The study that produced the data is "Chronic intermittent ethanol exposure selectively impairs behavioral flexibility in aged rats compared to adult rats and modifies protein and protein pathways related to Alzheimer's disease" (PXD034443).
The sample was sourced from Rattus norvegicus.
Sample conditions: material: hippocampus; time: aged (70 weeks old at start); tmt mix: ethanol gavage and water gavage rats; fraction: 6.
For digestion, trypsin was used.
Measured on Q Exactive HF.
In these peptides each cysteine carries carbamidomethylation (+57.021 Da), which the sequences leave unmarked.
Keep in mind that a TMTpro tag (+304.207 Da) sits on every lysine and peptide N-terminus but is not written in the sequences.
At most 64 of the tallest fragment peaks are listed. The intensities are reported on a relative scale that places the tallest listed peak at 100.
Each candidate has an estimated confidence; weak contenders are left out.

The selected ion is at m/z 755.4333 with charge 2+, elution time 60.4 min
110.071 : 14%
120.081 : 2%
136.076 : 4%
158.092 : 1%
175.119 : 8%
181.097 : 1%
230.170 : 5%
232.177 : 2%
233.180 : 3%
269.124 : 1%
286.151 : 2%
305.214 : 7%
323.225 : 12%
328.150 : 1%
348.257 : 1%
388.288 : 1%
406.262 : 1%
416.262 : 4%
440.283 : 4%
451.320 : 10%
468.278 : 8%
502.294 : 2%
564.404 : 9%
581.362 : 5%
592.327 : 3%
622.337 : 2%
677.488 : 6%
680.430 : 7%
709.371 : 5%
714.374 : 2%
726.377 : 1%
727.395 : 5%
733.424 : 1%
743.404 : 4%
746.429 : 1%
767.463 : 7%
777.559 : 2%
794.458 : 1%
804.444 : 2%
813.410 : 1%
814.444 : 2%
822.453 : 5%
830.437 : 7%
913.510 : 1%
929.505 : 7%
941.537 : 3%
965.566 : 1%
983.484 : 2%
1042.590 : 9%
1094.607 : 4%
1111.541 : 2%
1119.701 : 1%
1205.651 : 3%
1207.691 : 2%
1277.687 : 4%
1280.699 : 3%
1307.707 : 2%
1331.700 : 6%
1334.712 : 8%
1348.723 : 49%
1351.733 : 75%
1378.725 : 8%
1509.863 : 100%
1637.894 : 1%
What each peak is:
ion	m/z
y(1)	175.119
y(3)	416.262
y(6)	743.404
y(7)	830.437
y(8)	929.505
y(9)	1042.590
b(1)	468.278
b(2)	581.362
b(3)	680.430
b(4)	767.463
b(6)	965.566
b(7)	1094.607
b(8)	1207.691
y(1)-NH3	158.092
y(2)-NH3	286.151
y(6)-NH3	726.377
y(7)-NH3	813.410
a(1)	440.283
parent-H2O 2+	746.429
parent	1509.863
imm. Y	136.076
whole tag	305.214
Possible sequences:
  YLVSPTEIQR (99%)
Formula: C62[13C]7H113N15[15N]2O20 | Precursor error: -0.2 ppm | Specificity: one end was not made by the enzyme | Order not shown by the fragments: P5-T6